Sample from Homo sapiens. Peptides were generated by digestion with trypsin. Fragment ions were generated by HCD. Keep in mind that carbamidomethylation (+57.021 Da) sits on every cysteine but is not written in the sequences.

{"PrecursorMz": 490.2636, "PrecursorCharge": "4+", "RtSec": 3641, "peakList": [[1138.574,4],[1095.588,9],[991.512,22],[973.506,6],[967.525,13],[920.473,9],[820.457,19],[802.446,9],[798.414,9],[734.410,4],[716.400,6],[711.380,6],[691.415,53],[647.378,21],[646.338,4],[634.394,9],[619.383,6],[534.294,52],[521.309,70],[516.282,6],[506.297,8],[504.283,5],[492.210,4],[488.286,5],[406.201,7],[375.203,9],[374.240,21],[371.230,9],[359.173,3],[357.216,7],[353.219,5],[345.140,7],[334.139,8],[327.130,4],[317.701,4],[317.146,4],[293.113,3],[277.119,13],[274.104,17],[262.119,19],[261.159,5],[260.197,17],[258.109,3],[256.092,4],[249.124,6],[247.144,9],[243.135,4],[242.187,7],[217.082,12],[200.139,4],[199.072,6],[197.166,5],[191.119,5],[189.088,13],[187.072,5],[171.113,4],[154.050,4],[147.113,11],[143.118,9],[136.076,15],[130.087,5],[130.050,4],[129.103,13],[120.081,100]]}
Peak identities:
m/z 120.081: imm(F)
m/z 129.103: y1-H2O
m/z 130.087: y1-NH3
m/z 136.076: imm(Y)
m/z 143.118: internal GL-CO
m/z 147.113: y1
m/z 171.113: internal GL
m/z 187.072: internal EG
m/z 189.088: internal SE-CO
m/z 199.072: internal SE-H2O
m/z 217.082: internal SE
m/z 242.187: b2
m/z 243.135: internal LE
m/z 249.124: internal FE-CO
m/z 256.092: internal SEG-H2O
m/z 258.109: internal EGA
m/z 260.197: y2
m/z 261.159: y4^2
m/z 262.119: internal FN
m/z 274.104: internal SEG
m/z 277.119: internal FE
m/z 293.113: internal EY
m/z 317.701: y5^2
m/z 334.139: internal FEG
m/z 345.140: internal SEGA
m/z 353.219: b3-H2O
m/z 357.216: y3-NH3
m/z 371.230: b3
m/z 374.240: y3
m/z 375.203: internal LFN
m/z 406.201: internal LEY
m/z 488.286: internal LFNL
m/z 504.283: y4-NH3
m/z 506.297: a4
m/z 516.282: b4-H2O
m/z 521.309: y4
m/z 534.294: b4
m/z 619.383: a5
m/z 634.394: y5
m/z 647.378: b5
m/z 691.415: y6
m/z 716.400: b6-H2O
m/z 734.410: b6
m/z 802.446: y7-H2O
m/z 820.457: y7
m/z 920.473: b8
m/z 967.525: y8
m/z 973.506: b9-H2O
m/z 991.512: b9
m/z 1095.588: y10
m/z 1138.574: b10
Candidate peptides:
1. KLEYISEGAFEGLFNLK (99%)
PTMs: none
Chemical formula: C92H140N20O27
Precursor mass error: +2.9 ppm
Species: Homo sapiens
Measured neutral mass: 1957.025 Da
Order not shown by the fragments: K1-L2